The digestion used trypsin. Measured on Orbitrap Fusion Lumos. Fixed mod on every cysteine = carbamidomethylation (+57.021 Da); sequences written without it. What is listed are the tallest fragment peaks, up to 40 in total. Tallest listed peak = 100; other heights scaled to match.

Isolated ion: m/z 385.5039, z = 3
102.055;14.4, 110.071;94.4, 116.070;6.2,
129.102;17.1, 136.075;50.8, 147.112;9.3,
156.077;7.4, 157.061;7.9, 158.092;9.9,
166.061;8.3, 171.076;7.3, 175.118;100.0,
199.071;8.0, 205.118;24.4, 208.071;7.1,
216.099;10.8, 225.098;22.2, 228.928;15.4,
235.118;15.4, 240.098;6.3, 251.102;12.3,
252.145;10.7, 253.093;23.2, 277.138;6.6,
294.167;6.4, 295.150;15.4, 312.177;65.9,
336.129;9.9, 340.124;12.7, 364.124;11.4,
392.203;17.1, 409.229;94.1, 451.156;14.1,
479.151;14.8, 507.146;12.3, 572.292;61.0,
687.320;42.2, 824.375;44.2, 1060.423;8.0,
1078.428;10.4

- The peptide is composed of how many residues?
  9 residues in total.

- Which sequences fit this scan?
  - NESHDYPHR (99%)

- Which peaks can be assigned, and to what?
  102.055 imm E | 110.071 imm H | 136.075 imm Y | 158.092 y1-NH3 | 175.118 y1 | 205.118 y3(2+) | 216.099 a2 | 225.098 internal SH | 235.118 internal PH | 253.093 internal HD | 294.167 y2-H2O | 295.150 y2-NH3 | 312.177 y2 | 340.124 internal SHD | 392.203 y3-NH3 | 409.229 y3 | 451.156 b4-NH3 | 572.292 y4 | 687.320 y5 | 824.375 y6

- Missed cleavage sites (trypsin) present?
  No missed cleavages.

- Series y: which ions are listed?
  y1, y2, y3, y4, y5 and y6.

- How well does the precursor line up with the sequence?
  Computed m/z 385.5040, giving -0.2 ppm error.

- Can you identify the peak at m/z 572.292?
  Peak m/z 572.292 -> y4: the last 4 residues (YPHR), charge 1+.